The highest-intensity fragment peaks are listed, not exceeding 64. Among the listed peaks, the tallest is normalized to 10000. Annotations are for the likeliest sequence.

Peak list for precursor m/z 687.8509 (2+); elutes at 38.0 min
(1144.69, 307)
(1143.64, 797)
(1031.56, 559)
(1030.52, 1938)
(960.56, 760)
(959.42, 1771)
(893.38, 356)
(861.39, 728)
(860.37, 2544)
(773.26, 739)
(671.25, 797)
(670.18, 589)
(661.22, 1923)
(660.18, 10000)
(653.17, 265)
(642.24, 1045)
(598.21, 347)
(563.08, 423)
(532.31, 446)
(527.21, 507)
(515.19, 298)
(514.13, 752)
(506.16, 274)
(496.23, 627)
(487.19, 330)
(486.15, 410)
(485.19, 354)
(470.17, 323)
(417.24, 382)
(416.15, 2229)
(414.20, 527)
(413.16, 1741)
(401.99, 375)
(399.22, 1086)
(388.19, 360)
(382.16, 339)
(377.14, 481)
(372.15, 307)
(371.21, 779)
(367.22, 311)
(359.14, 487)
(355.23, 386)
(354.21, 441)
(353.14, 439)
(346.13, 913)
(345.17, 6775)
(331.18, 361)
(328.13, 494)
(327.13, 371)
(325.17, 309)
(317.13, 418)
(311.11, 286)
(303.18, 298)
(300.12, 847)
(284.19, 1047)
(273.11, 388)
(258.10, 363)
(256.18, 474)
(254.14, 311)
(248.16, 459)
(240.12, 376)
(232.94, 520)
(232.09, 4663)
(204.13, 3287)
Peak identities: 248.16: y2; 377.14: y3; 506.16: y4; 660.18: y6; 860.37: y8; 959.42: y9; 1030.52: y10; 1143.64: y11; 232.09: b2; 345.17: b3; 416.15: b4; 359.14: y3-H2O; 642.24: y6-H2O; 327.13: b3-H2O; 204.13: a2; 317.13: a3; 388.19: a4; 417.24: b4 13C; 661.22: y6 13C; 861.39: y8 13C; 960.56: y9 13C; 1031.56: y10 13C; 1144.69: y11 13C
Peptide call: C(cam)ALAVSIPGEETK
Confidence in the match: 0.99
Competing matches: none found
Mods: carbamidomethylation on C1
Calculated mass: 1373.6861 Da
Explained intensity: 67%
Protein: dITP/XTP pyrophosphatase (ysnA, P94558)
Residues: 124-136
Order not fixed by the main ion series: C1-A2, S6-I7, P8-G9, T12-K13

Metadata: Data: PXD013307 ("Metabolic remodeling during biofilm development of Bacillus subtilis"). Species sampled: Bacillus subtilis subsp. subtilis NCIB 3610 = ATCC 6051 = DSM 10. Experimental condition: strain: NCIB 3610; material: pellicle biofilm cells; time: 28 h. The digesting enzyme was trypsin. The method of fragmentation was HCD. Fragments were measured at unit resolution, so match them within 0.5 m/z.